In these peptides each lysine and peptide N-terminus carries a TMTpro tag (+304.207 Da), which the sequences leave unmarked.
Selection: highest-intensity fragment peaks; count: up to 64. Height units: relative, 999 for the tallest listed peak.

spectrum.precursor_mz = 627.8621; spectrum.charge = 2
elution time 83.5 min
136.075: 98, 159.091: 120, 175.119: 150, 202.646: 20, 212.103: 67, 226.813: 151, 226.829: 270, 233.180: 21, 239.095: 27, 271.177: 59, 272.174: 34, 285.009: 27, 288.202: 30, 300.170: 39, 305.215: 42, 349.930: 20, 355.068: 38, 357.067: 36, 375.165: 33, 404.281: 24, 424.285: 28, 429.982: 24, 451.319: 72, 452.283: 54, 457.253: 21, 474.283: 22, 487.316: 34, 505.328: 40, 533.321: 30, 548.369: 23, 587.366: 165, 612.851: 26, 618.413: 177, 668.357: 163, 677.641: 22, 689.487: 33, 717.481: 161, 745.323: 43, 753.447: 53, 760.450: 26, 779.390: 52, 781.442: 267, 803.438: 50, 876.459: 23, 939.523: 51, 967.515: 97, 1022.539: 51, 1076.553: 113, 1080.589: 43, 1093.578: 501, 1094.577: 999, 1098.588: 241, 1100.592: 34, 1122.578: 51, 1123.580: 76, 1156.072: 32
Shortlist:
1) FSELWLR, confident
Mass error: +0.3 ppm | Intensity explained: 26% | Backbone bonds with an ion: 5 of 6 | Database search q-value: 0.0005 | Stretches of unproven order: S2-E3
Matched peaks: 781.442 b4, 587.366 y4, 668.357 b3, 175.119 y1, 159.091 imm(W), 967.515 b5, 271.177 y2-17, 452.283 b1, 753.447 a4, 939.523 a5, 803.438 y6, 305.215 whole tag, 288.202 y2, 424.285 a1, 474.283 y3, 457.253 y3-17

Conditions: The proteins underwent trypsin digestion. Instrument for these spectra: Orbitrap Fusion Lumos.